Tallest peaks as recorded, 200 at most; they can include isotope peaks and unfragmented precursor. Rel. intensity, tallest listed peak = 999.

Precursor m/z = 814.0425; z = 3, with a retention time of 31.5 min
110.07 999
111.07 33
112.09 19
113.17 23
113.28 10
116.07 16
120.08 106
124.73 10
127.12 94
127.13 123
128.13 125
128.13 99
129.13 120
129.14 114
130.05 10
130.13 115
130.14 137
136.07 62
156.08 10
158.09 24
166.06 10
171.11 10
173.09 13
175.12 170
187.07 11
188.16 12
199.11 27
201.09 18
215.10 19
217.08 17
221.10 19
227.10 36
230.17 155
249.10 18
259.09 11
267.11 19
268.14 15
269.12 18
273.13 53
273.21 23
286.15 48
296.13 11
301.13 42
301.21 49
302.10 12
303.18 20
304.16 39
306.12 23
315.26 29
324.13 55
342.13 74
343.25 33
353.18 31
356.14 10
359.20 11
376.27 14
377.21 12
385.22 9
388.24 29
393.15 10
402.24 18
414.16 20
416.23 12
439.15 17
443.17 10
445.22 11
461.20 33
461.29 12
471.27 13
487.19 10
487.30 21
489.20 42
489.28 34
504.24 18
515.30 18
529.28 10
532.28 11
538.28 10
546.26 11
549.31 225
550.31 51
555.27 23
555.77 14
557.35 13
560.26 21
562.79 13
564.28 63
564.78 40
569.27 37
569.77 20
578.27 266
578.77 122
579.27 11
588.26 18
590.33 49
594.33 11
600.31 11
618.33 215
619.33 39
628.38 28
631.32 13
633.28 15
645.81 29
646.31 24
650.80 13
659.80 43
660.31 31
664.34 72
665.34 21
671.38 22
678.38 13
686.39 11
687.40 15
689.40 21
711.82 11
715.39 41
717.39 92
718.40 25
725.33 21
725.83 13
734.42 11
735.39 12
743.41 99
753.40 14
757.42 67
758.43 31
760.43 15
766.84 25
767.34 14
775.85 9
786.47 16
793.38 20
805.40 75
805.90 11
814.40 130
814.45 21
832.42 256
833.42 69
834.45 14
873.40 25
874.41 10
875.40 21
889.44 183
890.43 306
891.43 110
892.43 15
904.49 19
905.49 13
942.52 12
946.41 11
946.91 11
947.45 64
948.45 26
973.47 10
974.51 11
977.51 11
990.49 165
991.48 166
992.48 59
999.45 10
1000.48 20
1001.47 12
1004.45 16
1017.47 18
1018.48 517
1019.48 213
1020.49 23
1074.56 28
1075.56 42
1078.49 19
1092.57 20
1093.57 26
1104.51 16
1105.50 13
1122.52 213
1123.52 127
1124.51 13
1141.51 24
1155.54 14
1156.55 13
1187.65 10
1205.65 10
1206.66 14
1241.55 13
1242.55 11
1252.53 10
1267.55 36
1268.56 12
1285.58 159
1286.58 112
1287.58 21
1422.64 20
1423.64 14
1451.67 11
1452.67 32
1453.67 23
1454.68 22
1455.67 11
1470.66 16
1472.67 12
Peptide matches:
  (tmt)-ASTEVDGEHYMTPEDFVQR (secure)
Mods: a TMT 6/10/11-plex tag on the N-terminus | Mass error: -6.5 ppm | Matched intensity: 78% | Cleavages seen: 18 of 18 | Precursor neutral mass: 2439.106 Da
Peak labels: y1 = 175.12; y2 = 303.18; y3 = 402.24; y4 = 549.31; y5 = 664.34; y6 = 793.38; y7 = 890.43; y8 = 991.48; y9 = 1122.52; y10 = 1285.58; y11 = 1422.64; y11++ = 711.82; b1 = 301.21; b2 = 388.24; b3 = 489.28; b4 = 618.33; b5 = 717.39; b6 = 832.42; b7 = 889.44; b8 = 1018.48; b9 = 1155.54; b9++ = 578.27; b10++ = 659.80; b11++ = 725.33; b12++ = 775.85; b15++ = 946.41; y1-NH3 = 158.09; y2-NH3 = 286.15; y3-NH3 = 385.22; y4-NH3 = 532.28; y7-NH3 = 873.40; y8-H2O = 973.47; y9-H2O = 1104.51; b3-H2O = 471.27; b4-H2O = 600.31; b8-H2O = 1000.48; b9-H2O++ = 569.27; b10-H2O++ = 650.80; b12-H2O++ = 766.84; a1 = 273.21; a3 = 461.29; a4 = 590.33; a5 = 689.40; a8 = 990.49; int TP-CO = 171.11; int GE = 187.07; int TP = 199.11; int VD = 215.10; int PE = 227.10; int EH-H2O = 249.10; int EH = 267.11; int HY-CO = 273.13; int HY = 301.13; int DGE = 302.10; int GEH-H2O = 306.12; int GEH = 324.13; int PED = 342.13; int DGEH = 439.15; int TPED = 443.17; int GEHY = 487.19; int PEDF = 489.20; int PEDFV = 588.26; imm(H) = 110.07; imm(R-NH3) = 112.09; imm(F) = 120.08; imm(Y) = 136.07; intact tag = 230.17; reporter ion = 127.12; reporter ion = 127.13; reporter ion = 128.13; reporter ion = 128.13; reporter ion = 129.13; reporter ion = 129.14; reporter ion = 130.13; reporter ion = 130.14; imm(H) isotope = 111.07; y4 isotope = 550.31; b9-H2O++ isotope = 569.77; b9++ isotope = 578.77; b9++ 2nd isotope = 579.27; b4 isotope = 619.33; b10++ isotope = 660.31; y5 isotope = 665.34; b5 isotope = 718.40; b11++ isotope = 725.83; b12-H2O++ isotope = 767.34; b6 isotope = 833.42; y7-NH3 isotope = 874.41; y7 isotope = 891.43; y7 2nd isotope = 892.43; b15++ isotope = 946.91; y8 isotope = 992.48; b8 isotope = 1019.48; b8 2nd isotope = 1020.49; y9-H2O isotope = 1105.50; y9 isotope = 1123.52; b9 isotope = 1156.55; y10 isotope = 1286.58; y10 2nd isotope = 1287.58; y11 isotope = 1423.64

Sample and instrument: Cleaved with trypsin. Fragmentation by HCD.